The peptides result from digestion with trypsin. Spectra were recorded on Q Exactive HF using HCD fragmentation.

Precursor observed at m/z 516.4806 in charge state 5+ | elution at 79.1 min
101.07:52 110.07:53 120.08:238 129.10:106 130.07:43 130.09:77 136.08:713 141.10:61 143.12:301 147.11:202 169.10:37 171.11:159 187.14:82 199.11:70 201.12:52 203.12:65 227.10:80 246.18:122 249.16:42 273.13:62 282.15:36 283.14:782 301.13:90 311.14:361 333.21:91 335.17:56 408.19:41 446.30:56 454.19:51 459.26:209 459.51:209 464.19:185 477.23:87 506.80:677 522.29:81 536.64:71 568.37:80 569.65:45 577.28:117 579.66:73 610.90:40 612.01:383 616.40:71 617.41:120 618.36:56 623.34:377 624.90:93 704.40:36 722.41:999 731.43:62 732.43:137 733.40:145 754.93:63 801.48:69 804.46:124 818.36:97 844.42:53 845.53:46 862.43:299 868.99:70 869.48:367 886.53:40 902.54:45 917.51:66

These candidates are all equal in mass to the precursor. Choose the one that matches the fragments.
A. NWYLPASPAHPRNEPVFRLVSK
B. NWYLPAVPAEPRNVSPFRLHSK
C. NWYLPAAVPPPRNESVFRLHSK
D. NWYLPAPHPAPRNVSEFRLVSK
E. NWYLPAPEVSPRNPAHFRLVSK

Answer: E

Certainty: very high, 98%
Peak identities:
immonium H 110.07
immonium F 120.08
y1-H2O 129.10
y1-NH3 130.09
immonium Y 136.08
y1 147.11
a2 273.13
b2 301.13
y3 333.21
y4 446.30
b3 464.19
y14+++ 536.64
b4 577.28
y15+++ 579.66
y16+++ 612.01
internal-PAHFRL 722.41
y6-NH3 732.43
y13++ 754.93
y14++ 804.46
y15++ 868.99
y7 886.53
y16++ 917.51